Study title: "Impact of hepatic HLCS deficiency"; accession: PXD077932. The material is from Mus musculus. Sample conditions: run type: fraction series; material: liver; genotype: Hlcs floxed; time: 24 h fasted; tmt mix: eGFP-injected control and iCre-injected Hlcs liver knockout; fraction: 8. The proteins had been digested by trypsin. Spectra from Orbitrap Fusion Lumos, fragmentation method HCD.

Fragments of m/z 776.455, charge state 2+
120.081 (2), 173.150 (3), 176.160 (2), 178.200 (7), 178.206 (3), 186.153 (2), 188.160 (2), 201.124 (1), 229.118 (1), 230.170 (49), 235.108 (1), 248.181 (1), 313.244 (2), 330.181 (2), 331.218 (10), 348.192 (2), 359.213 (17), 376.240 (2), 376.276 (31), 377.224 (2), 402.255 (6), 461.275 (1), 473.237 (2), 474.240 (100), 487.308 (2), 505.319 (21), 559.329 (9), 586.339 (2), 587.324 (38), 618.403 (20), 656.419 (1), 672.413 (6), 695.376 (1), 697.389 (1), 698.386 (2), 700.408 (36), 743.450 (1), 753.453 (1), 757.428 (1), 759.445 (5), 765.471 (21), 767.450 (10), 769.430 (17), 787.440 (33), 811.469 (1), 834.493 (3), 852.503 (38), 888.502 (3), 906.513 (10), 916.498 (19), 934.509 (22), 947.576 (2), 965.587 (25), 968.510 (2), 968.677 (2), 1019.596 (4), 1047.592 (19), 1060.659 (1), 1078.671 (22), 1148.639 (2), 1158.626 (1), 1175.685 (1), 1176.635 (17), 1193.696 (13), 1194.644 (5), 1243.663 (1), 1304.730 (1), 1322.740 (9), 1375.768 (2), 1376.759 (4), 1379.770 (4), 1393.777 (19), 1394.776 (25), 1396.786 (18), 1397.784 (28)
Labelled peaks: 474.24 (b2), 230.17 (cleaved tag), 852.50 (y5), 587.32 (b3), 700.41 (b4), 787.44 (b5), 376.28 (y1), 965.59 (y6), 934.51 (b6), 1078.67 (y7), 505.32 (y2), 765.47 (y4), 618.40 (y3), 916.50 (b6-H2O), 1047.59 (b7), 1176.64 (b8), 769.43 (b5-H2O), 359.21 (b1), 1193.70 (y8), 331.22 (a1), 906.51 (a6), 767.45 (prec-H2O 2+), 559.33 (a3), 672.41 (a4), 759.45 (a5), 1019.60 (a7), 834.49 (y5-H2O), 120.08 (imm F), 1148.64 (a8), 487.31 (y2-H2O), 348.19 (int LSF), 330.18 (int LSF-H2O), 947.58 (y6-H2O), 1158.63 (b8-H2O), 201.12 (int LS), 229.12 (int DI), 461.28 (int ILSF), 1175.69 (y8-H2O), 1060.66 (y7-H2O), 235.11 (int SF)
ID: (tmt)-EDILSFLEK(tmt) - 99%
Theoretical neutral mass: 1550.8962 Da
Matched intensity: 79%
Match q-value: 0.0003
Source protein: Lipoamide acyltransferase component of branched-chain alpha-keto acid dehydrogenase complex, mitochondrial (Dbt, P53395)
Neutral mass: 1550.895 Da
Order not shown by the fragments: none